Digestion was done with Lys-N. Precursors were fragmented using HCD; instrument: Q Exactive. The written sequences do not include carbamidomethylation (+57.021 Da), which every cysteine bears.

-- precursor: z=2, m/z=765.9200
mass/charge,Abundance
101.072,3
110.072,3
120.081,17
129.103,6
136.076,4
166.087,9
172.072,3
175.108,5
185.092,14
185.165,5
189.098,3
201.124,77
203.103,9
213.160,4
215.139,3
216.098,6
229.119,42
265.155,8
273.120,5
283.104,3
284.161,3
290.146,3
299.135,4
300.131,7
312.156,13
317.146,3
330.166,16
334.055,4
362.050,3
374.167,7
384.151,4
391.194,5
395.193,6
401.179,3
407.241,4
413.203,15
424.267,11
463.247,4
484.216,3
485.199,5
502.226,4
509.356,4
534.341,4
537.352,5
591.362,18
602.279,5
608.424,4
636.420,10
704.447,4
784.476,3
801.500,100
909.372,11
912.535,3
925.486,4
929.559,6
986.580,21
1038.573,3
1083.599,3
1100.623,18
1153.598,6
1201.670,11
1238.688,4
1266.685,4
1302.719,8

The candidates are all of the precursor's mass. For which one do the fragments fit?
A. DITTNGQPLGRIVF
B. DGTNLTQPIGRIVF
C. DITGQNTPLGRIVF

A fits best.

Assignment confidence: very high
Explained peaks:
101.072  Q immonium
120.081  F immonium
166.087  y1
172.072  internal NG
175.108  internal TT-28
185.092  internal TT-18
185.165  internal IV-28
201.124  a2
203.103  internal TT
213.160  internal IV
215.139  internal IT
216.098  internal TN
229.119  b2
265.155  y2
273.120  internal TNG
299.135  internal TTN-18
300.131  internal NGQ
312.156  b3-18
317.146  internal TTN
330.166  b3
374.167  internal TTNG
401.179  internal TNGQ
413.203  b4-18
424.267  internal PLGR
534.341  y4
537.352  internal PLGRI
591.362  y5
602.279  b6
636.420  internal PLGRIV
704.447  y6
784.476  y7-17
801.500  y7
912.535  y8-17
929.559  y8
986.580  y9
1083.599  y10-17
1100.623  y10
1153.598  b11
1201.670  y11
1238.688  a12
1266.685  b12
1302.719  y12